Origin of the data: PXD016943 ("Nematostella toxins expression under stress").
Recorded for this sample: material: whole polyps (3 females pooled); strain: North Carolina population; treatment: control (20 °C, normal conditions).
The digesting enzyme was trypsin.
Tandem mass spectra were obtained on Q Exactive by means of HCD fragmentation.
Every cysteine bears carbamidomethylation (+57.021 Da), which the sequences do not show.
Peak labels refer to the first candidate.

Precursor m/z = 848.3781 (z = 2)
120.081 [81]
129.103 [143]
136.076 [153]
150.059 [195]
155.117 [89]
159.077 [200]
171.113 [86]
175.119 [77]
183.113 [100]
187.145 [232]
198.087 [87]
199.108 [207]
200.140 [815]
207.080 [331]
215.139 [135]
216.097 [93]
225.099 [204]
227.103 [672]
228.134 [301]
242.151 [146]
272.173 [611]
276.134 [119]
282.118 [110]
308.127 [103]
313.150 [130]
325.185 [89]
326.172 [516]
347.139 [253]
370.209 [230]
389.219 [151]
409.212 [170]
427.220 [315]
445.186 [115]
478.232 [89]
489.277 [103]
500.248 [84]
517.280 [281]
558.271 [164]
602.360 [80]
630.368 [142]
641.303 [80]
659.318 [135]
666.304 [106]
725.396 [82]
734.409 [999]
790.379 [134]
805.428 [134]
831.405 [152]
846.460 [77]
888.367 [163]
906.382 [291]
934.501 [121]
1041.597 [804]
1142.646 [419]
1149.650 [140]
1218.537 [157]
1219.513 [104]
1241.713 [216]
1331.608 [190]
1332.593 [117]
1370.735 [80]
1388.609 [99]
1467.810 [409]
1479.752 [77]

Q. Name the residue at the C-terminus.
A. M = methionine.

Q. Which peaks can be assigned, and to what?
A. y1 150.06 | y2 207.08 | y3 308.13 | y5 478.23 | y8 790.38 | b2 225.10 | b3 282.12 | b4 445.19 | b5 558.27 | b6 659.32 | b8 906.38 | b11 1218.54 | b12 1331.61 | b12(2+) 666.30 | b13 1388.61 | y4-18 347.14 | b6-18 641.30 | b8-18 888.37 | int GTG-18 198.09 | int GTG 216.10 | int PTN 313.15 | imm Y 136.08

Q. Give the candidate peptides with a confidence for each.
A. SHGYLTSCPTNLGTGM, very strong, 99%

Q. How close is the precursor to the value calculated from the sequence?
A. Referenced to the computed m/z of 848.3769, the error is +1.4 ppm.

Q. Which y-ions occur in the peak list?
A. y1, y2, y3, y5 and y8.